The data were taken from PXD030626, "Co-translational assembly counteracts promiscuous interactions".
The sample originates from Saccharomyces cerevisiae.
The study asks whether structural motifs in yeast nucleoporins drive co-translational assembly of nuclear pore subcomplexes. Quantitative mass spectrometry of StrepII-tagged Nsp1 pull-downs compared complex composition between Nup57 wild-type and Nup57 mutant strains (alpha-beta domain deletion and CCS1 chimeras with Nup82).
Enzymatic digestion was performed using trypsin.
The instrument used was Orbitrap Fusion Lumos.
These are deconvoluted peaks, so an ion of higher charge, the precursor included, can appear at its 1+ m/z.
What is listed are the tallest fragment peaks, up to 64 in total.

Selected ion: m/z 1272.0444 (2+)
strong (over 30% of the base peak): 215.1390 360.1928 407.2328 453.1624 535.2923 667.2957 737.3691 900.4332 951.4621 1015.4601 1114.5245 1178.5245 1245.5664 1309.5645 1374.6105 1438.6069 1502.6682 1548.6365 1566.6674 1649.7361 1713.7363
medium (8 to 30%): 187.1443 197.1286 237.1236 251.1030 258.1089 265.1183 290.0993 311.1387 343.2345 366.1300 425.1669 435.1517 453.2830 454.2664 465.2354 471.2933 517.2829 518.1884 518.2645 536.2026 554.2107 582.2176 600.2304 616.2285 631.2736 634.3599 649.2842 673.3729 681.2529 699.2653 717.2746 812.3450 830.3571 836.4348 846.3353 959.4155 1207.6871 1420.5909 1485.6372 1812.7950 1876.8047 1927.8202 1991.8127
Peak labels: y3 (407.2328), y4 (535.2923), y5 (634.3599), y6 (737.3691), y7 (900.4332), y8 (1015.4601), y9 (1178.5245), y10 (1309.5645), y11 (1438.6069), y12 (1566.6674), y13 (1713.7363), y14 (1876.8047), y15 (1991.8127), b2 (215.1390), b4 (465.2354), b6 (667.2957), b7 (830.3571), y3-CH4SO (343.2345), y4-CH4SO (471.2933), y4-H2O (517.2829), y4-NH3 (518.2645), y6-CH4SO (673.3729), y7-CH4SO (836.4348), y8-CH4SO (951.4621), y9-CH4SO (1114.5245), y10-CH4SO (1245.5664), y11-CH4SO (1374.6105), y11-H2O (1420.5909), y12-CH4SO (1502.6682), y13-CH4SO (1649.7361), y14-CH4SO (1812.7950), y15-CH4SO (1927.8202), b2-H2O (197.1286), b3-H2O (360.1928), b6-H2O (649.2842), b7-H2O (812.3450), b8-H2O (959.4155), a2 (187.1443), TY-CO internal (237.1236), YS internal (251.1030), QE internal (258.1089), TY internal (265.1183), SSD internal (290.0993), YF internal (311.1387), SDY internal (366.1300), YSSD internal (453.1624)
Peptide: ITYSSDYFQEMYDYCVQM[Oxidation]IK
Certainty: 99%
Runners-up: nothing close
Backbone bonds with an ion: 15 of 19
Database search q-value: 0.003
Taxon: Saccharomyces cerevisiae
Observed mass: 2542.074 Da
Residues whose order the peaks leave open: I1-T2, Y3-S4, M18-K20